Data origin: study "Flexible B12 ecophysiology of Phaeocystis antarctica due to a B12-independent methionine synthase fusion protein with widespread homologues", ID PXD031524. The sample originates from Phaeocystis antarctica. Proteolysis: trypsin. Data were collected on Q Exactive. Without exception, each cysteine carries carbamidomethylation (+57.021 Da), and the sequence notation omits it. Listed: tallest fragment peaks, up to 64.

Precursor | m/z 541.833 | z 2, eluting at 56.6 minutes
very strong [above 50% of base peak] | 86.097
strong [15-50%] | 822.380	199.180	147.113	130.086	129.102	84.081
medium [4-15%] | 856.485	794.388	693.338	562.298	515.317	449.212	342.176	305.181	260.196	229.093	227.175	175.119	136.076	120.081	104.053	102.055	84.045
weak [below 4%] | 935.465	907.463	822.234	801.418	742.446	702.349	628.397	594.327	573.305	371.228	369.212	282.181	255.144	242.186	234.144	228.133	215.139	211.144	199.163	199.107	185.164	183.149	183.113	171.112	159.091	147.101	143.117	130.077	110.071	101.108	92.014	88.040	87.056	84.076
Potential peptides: {"LLNNLPLASK": "very strong"}
Modifications: none
Share of listed intensity explained: 64%
Bond coverage: 7 of 9
Protein match: Uncharacterized protein (PANT1444_LOCUS17875, A0A7S0HXQ1)
Organism: Phaeocystis antarctica
Observed mass: 1081.651 Da
Residues the ladder does not order: P6-L7
What each peak is: 84.081 immonium K-NH3; 86.097 immonium L/I; 87.056 immonium N; 101.108 immonium K; 129.102 y1-H2O; 130.086 y1-NH3; 147.113 y1; 183.149 int. LP-CO; 199.180 a2; 211.144 int. LP; 227.175 b2; 228.133 int. LN; 229.093 int. NN; 234.144 y2; 282.181 int. PLA; 305.181 y3; 342.176 int. LNN; 369.212 int. PLAS; 515.317 y5; 628.397 y6; 742.446 y7; 856.485 y8